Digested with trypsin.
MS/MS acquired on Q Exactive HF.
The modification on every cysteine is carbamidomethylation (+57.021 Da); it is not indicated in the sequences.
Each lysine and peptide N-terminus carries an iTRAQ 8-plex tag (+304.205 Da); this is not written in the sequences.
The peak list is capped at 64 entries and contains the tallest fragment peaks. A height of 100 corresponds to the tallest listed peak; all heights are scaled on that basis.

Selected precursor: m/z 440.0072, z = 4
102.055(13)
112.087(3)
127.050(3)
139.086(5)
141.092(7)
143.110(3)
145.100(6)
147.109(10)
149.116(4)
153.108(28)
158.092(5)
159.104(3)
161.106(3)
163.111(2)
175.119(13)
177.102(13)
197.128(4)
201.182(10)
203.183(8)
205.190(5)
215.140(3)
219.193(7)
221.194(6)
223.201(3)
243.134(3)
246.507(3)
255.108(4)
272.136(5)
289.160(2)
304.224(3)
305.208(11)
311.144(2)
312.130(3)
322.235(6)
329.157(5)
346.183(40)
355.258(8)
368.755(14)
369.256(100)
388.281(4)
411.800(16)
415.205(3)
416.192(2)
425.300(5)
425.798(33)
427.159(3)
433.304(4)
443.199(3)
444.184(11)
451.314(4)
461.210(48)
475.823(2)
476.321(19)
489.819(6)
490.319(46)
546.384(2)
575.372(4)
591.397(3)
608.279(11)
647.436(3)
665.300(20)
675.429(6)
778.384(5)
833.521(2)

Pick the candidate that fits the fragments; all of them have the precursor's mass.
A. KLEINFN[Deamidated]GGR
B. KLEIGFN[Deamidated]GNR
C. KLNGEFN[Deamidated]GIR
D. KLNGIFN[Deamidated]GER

Option B: KLEIGFN[Deamidated]GNR. Matched b and y ions: 7 for A, 11 for B, 3 for C and 3 for D.

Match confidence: secure
Fragment matches:
ion	m/z
Imm-E	102.06
Imm-R-NH3	112.09
y1-NH3	158.09
y1	175.12
int(LE-CO)	215.14
int(LE)	243.13
y2-NH3	272.14
y2	289.16
y3-NH3	329.16
y3	346.18
b1²⁺	369.26
b2²⁺	425.80
y4-H2O	443.20
y4-NH3	444.18
y4	461.21
b3²⁺	490.32
b5²⁺	575.37
y5	608.28
y6	665.30
y7	778.38